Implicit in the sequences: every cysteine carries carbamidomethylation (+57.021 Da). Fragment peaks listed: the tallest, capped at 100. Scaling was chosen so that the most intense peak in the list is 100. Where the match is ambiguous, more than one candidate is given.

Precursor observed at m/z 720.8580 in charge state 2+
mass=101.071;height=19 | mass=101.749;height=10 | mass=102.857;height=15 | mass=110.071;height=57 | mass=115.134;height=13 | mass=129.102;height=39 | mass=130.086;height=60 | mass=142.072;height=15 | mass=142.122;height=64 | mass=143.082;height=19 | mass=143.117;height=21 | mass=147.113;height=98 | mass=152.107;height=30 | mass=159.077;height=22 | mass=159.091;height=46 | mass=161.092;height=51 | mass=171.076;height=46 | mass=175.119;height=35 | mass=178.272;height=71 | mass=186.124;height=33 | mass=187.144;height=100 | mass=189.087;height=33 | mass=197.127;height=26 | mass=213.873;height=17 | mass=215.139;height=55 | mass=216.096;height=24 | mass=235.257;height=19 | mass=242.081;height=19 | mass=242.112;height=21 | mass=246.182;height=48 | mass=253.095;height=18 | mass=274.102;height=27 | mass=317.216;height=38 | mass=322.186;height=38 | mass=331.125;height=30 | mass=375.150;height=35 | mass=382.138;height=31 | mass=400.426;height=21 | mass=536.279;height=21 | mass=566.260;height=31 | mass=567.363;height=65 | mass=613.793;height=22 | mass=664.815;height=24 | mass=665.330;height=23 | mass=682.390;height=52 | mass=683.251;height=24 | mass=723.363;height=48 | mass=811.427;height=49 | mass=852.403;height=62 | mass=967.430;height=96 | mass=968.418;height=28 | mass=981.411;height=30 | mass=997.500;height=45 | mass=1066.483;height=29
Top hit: LTNDWEDHLAVK [firm]
PTMs: none
Elemental formula: C64H97N17O21
Monoisotopic mass: 1439.7045 Da
Matched intensity: 45%
Backbone bonds with an ion: 8 of 11
Precursor neutral mass: 1439.701 Da
Order taken from the database: L1-T2, N3-D4, H8-L9
Assigned peaks:
  147.113 y1
  246.182 y2
  317.216 y3
  567.363 y5
  682.390 y6
  811.427 y7
  997.500 y8
  613.793 y10++
  215.139 b2
  129.102 y1-H2O
  130.086 y1-NH3
  197.127 b2-H2O
  187.144 a2
  322.186 int. HLA
  331.125 int. TND
  382.138 int. EDH
  110.071 imm(H)
  159.091 imm(W)

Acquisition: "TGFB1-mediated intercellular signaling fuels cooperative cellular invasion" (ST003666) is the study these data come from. Material from Homo sapiens was analysed. Sample conditions: material: conditioned medium; strain: follower subpopulation. Enzymatic digestion was performed using trypsin. Tandem mass spectra were obtained on Thermo Orbitrap Fusion Lumos Tribrid by means of HCD fragmentation.